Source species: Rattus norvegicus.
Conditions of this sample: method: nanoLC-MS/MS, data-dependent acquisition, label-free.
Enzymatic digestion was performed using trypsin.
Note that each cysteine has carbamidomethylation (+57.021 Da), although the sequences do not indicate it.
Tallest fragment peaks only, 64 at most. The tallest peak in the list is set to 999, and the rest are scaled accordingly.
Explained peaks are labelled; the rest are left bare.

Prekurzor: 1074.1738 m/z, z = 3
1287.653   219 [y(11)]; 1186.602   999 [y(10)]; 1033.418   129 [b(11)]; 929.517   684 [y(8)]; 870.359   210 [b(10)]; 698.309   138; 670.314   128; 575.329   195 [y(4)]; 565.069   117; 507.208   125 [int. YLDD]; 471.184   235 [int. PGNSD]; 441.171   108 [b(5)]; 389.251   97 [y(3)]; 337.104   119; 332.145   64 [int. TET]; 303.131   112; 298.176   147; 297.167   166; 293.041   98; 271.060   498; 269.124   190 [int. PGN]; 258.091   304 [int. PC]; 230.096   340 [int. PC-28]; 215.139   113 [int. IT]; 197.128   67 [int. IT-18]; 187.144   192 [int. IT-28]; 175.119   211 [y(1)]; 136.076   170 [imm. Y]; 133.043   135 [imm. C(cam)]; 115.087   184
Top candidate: GDPGNSDGGIYLDDITLTETPCPTGVWTIR
Confidence: 90%
Error: -1.1 ppm | Protein: Meprin A subunit alpha (Mep1a, Q64230) | Position in protein: 411-440 | Residues the ladder does not order: G1-N5, S6-I10, L12-E19, P21-C22, P23-V26, T28-I29